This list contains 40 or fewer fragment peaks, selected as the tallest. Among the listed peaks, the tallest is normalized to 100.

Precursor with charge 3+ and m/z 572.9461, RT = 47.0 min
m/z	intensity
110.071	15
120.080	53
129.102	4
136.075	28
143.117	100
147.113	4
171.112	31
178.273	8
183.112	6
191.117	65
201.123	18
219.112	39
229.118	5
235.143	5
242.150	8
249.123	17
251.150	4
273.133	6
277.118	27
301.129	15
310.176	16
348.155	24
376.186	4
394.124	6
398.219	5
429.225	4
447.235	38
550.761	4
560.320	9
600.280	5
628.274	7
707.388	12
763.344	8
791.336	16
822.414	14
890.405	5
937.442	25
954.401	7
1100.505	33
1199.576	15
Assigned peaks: y(1) at 147.113; y(2) at 310.176; y(3) at 447.235; y(4) at 560.320; y(5) at 707.388; y(6) at 822.414; y(7) at 937.442; y(8) at 1100.505; y(8)^2 at 550.761; y(9) at 1199.576; b(2) at 171.112; b(3) at 242.150; y(1)-H2O at 129.102; y(3)-H2O at 429.225; a(2) at 143.117; internal AF-CO at 191.117; internal EV-CO at 201.123; internal AF at 219.112; internal EV at 229.118; internal FE-CO at 249.123; internal LH at 251.150; internal HY-CO at 273.133; internal FE at 277.118; internal HY at 301.129; internal AFE at 348.155; internal FEV at 376.186; internal YDD at 394.124; internal FLH at 398.219; imm(H) at 110.071; imm(F) at 120.080; imm(Y) at 136.075
Best hit: AVAFEVYDDFLHYK (0.99)
Elemental formula: C83H113N17O23; Theoretical neutral mass: 1715.8195 Da; Precursor error: -1.8 ppm; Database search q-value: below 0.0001; From protein: Dipeptidyl peptidase 1 (CTSC, P53634); Species: Homo sapiens; Measured neutral mass: 1715.816 Da; Termini: one end was not made by the enzyme; Order taken from the database: A1-V2, F4-E5

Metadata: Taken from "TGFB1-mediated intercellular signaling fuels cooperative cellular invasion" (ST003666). Sample species: Homo sapiens. The proteins were cleaved with trypsin. The spectra come from Thermo Orbitrap Fusion Lumos Tribrid, and fragmentation was by HCD.